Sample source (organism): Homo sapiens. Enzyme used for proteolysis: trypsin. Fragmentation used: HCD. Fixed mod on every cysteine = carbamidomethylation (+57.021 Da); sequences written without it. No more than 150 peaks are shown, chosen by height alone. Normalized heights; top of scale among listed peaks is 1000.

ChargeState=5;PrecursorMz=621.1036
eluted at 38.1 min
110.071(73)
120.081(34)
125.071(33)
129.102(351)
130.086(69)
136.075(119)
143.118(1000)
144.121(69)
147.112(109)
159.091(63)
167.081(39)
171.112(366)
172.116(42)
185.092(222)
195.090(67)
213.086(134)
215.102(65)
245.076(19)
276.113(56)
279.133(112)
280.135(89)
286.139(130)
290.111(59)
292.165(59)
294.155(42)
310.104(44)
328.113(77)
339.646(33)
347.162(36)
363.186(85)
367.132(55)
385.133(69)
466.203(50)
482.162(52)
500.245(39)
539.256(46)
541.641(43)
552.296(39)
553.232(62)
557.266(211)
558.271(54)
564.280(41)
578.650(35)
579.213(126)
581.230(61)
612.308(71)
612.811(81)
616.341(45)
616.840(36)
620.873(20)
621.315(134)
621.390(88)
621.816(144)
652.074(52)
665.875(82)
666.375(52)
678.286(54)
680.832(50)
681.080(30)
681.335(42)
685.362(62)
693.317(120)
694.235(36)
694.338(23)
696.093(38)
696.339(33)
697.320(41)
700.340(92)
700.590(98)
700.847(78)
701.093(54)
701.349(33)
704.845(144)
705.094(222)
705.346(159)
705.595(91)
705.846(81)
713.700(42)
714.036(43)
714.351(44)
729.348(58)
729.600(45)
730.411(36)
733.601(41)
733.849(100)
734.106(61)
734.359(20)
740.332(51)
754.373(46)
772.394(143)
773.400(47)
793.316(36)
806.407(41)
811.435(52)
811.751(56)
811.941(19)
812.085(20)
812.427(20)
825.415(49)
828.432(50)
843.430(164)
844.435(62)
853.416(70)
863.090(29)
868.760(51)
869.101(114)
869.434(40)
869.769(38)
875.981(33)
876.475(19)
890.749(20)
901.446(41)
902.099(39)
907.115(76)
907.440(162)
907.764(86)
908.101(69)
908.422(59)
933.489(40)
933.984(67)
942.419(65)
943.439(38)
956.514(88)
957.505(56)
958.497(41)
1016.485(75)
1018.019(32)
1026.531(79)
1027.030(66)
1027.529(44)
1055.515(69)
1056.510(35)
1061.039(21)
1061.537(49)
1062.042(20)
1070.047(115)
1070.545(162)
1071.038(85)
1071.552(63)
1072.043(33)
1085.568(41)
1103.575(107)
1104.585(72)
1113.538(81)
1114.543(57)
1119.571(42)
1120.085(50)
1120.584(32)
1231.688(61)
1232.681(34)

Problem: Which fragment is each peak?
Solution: 110.071 = immonium H, 120.081 = immonium F, 129.102 = y1-H2O+, 130.086 = y1-NH3+, 136.075 = immonium Y, 143.118 = a2+, 144.121 = a2+ isotope, 147.112 = y1+, 159.091 = immonium W, 171.112 = b2+, 172.116 = b2+ isotope, 185.092 = int DP-CO, 213.086 = int DP, 215.102 = int VD, 245.076 = int DE, 279.133 = y5++, 286.139 = b3+, 292.165 = int YK, 294.155 = int GHV, 328.113 = int DPD, 363.186 = y3+, 367.132 = int GDGH, 385.133 = int DPDG, 500.245 = y4+, 539.256 = y5-H2O+, 552.296 = y10++, 557.266 = y5+, 558.271 = y5+ isotope, 579.213 = int PDGDGH, 616.341 = y11++, 616.840 = y11++ isotope, 665.875 = y12++, 666.375 = y12++ isotope, 685.362 = y6+, 713.700 = y18+++, 714.036 = y18+++ isotope, 754.373 = y7-H2O+, 772.394 = y7+, 773.400 = y7+ isotope, 825.415 = y8-H2O+, 843.430 = y8+, 844.435 = y8+ isotope, 868.760 = y23+++, 869.101 = y23+++ isotope, 869.434 = y23+++ 2nd isotope, 869.769 = y23+++ 3rd isotope, 875.981 = y15++, 876.475 = y15++ isotope, 907.115 = y24+++, 933.489 = y16++, 933.984 = y16++ isotope, 956.514 = y9+, 1018.019 = y17-NH3++, 1026.531 = y17++, 1027.030 = y17++ isotope, 1027.529 = y17++ 2nd isotope, 1061.039 = y18-H2O++, 1061.537 = y18-NH3++, 1062.042 = y18-NH3++ isotope, 1070.047 = y18++, 1070.545 = y18++ isotope, 1071.038 = y18++ 2nd isotope, 1085.568 = y10-H2O+, 1103.575 = y10+, 1104.585 = y10+ isotope, 1119.571 = y19++, 1231.688 = y11+, 1232.681 = y11+ isotope

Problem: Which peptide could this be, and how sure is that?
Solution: AVDPDGDGHVSWDEYKVKFLASKGHSEK (high)